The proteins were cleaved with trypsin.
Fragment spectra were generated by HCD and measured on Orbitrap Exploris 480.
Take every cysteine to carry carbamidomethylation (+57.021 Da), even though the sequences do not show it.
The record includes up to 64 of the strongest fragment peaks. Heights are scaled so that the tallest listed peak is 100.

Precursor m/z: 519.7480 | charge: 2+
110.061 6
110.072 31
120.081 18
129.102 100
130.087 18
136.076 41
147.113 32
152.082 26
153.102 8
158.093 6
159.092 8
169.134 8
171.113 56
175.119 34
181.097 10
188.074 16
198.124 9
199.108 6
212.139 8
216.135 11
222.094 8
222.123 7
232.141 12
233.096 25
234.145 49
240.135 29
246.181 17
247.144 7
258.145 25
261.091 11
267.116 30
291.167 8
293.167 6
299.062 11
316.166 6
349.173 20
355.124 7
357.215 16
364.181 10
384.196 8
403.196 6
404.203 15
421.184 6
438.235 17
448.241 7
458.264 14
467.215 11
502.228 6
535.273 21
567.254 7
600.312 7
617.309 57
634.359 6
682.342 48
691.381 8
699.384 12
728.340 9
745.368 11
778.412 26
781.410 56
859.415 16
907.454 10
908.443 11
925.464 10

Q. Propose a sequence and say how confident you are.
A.
1. MESGPVFGSK, probability 99%

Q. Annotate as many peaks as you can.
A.
| m/z | ion |
|---|---|
| 147.11 | y1 |
| 234.15 | y2 |
| 291.17 | y3 |
| 438.24 | y4 |
| 634.36 | y6 |
| 691.38 | y7 |
| 778.41 | y8 |
| 907.45 | y9 |
| 261.09 | b2 |
| 129.10 | y1-H2O |
| 130.09 | y1-NH3 |
| 216.14 | y2-H2O |
| 233.10 | a2 |
| 120.08 | Imm-F |

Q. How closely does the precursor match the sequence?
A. Error -3.6 ppm vs. calculated m/z 519.7499.

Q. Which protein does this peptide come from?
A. L-type lectin-like domain-containing protein (101742130, A0A8R2AV13), residues 124 to 133.

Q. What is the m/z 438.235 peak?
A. m/z 438.235 is y4: the last 4 residues (FGSK), charge 1+.